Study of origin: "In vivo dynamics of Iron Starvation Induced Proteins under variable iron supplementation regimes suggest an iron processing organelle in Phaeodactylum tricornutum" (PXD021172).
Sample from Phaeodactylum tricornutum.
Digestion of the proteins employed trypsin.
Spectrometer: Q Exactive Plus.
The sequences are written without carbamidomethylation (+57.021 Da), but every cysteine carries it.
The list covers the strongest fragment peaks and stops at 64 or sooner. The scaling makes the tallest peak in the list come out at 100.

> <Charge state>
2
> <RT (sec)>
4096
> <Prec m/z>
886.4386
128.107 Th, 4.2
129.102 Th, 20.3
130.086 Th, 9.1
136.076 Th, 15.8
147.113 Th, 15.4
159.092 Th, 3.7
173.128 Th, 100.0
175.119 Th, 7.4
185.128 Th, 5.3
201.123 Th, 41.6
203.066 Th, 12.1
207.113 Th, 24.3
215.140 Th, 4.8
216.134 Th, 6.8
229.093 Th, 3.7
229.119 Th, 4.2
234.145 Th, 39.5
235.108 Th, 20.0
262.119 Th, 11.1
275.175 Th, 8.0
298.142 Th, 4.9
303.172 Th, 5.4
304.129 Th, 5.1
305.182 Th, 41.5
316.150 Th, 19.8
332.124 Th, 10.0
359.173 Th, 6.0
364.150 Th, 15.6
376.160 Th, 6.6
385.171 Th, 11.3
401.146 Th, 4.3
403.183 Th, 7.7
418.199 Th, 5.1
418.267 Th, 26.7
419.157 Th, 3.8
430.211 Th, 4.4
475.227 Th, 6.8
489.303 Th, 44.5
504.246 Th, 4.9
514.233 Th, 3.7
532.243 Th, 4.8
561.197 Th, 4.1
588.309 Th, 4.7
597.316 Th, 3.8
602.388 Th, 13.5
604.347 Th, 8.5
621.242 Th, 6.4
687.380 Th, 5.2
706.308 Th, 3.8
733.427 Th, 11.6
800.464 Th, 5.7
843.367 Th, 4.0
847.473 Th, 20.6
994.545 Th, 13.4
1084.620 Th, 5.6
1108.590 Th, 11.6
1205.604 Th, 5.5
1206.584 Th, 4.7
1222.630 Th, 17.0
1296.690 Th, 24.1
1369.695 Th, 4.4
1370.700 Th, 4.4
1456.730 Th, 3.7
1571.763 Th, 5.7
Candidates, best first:
#1 SIDSFNNFNMIALASK - confident, 99%
PTMs: none; Calculated mass: 1770.8611 Da; Explained intensity: 76%; Bonds covered: 14 of 15; From protein: Clathrin heavy chain (PTTT1_LOCUS16093, A0A8J9S6R4); Position in protein: 14-29; Taxon: Phaeodactylum tricornutum
Assigned peaks: y1-H2O (129.102), y1-NH3 (130.086), y1 (147.113), a2 (173.128), IA internal (185.128), b2 (201.123), DS internal (203.066), SF-CO internal (207.113), y2-H2O (216.134), NN internal (229.093), ID internal (229.119), y2 (234.145), SF internal (235.108), FN internal (262.119), b3-H2O (298.142), y3 (305.182), b3 (316.150), NMI internal (359.173), FNN internal (376.160), b4-H2O (385.171), b4 (403.183), y4 (418.267), NMIA internal (430.211), y5 (489.303), b5-H2O (532.243), y6 (602.388), y7 (733.427), y8 (847.473), y9 (994.545), y10 (1108.590), y11-NH3 (1205.604), y11 (1222.630), y12 (1369.695), y12+i (1370.700), y13 (1456.730), y14 (1571.763)